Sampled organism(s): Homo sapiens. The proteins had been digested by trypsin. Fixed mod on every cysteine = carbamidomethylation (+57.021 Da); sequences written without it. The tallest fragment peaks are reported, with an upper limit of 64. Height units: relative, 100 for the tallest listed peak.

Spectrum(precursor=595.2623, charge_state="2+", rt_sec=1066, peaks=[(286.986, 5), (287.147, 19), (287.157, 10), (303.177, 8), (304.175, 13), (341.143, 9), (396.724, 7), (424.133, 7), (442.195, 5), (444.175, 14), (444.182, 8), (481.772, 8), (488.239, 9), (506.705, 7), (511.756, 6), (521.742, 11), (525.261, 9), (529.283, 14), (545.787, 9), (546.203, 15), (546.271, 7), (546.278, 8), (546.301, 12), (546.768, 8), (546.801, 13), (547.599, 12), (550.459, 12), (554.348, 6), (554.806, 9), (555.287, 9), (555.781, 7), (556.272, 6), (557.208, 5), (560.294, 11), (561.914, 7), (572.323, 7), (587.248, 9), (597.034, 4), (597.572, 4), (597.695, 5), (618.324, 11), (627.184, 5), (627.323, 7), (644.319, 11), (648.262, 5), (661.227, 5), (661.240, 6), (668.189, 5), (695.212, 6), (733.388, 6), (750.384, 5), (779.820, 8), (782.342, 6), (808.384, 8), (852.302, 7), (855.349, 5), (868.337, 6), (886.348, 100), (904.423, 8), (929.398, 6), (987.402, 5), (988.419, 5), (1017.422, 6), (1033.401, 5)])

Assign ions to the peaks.
303.177 y2
546.203 y3
661.240 y4
886.348 y6
304.175 b2
529.283 b4
644.319 b5
444.175 b6(2+)
868.337 y6-18
287.147 b2-17
546.271 precursor-98(2+)
341.143 internal PQD

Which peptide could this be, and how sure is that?
FRPQDY[Phospho]QR [almost certain]